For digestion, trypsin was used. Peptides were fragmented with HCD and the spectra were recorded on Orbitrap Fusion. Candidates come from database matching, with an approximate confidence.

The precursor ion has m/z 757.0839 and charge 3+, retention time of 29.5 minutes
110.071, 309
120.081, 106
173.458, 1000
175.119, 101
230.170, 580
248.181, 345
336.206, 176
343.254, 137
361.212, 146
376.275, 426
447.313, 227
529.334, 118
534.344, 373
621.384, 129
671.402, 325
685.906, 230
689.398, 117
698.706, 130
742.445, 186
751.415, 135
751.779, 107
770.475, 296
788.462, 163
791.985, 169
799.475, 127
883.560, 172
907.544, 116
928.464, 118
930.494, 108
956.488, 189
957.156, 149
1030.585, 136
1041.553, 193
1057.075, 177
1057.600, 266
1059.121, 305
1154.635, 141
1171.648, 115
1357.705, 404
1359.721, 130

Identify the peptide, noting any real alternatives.
(+229.16)-IWLQLC(+57.02)GAQEAVHSAK(+229.16)
Confidence: highly likely, 90%

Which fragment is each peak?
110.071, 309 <Imm-H>
120.081, 106 <unknown>
173.458, 1000 <unknown>
175.119, 101 <unknown>
230.170, 580 <tag ion>
248.181, 345 <unknown>
336.206, 176 <y4++>
343.254, 137 <b1>
361.212, 146 <unknown>
376.275, 426 <y1>
447.313, 227 <y2>
529.334, 118 <b2>
534.344, 373 <y3>
621.384, 129 <unknown>
671.402, 325 <y4>
685.906, 230 <unknown>
689.398, 117 <unknown>
698.706, 130 <unknown>
742.445, 186 <unknown>
751.415, 135 <parent-NH3+++>
751.779, 107 <unknown>
770.475, 296 <b4>
788.462, 163 <unknown>
791.985, 169 <unknown>
799.475, 127 <unknown>
883.560, 172 <b5>
907.544, 116 <unknown>
928.464, 118 <unknown>
930.494, 108 <unknown>
956.488, 189 <unknown>
957.156, 149 <unknown>
1030.585, 136 <unknown>
1041.553, 193 <unknown>
1057.075, 177 <unknown>
1057.600, 266 <unknown>
1059.121, 305 <unknown>
1154.635, 141 <unknown>
1171.648, 115 <b8>
1357.705, 404 <unknown>
1359.721, 130 <unknown>

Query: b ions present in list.
b1, b2, b4, b5 and b8.

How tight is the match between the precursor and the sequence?
Calculated m/z 757.0891 implies an error of -6.9 ppm.

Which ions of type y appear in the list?
y1, y2, y3 and y4.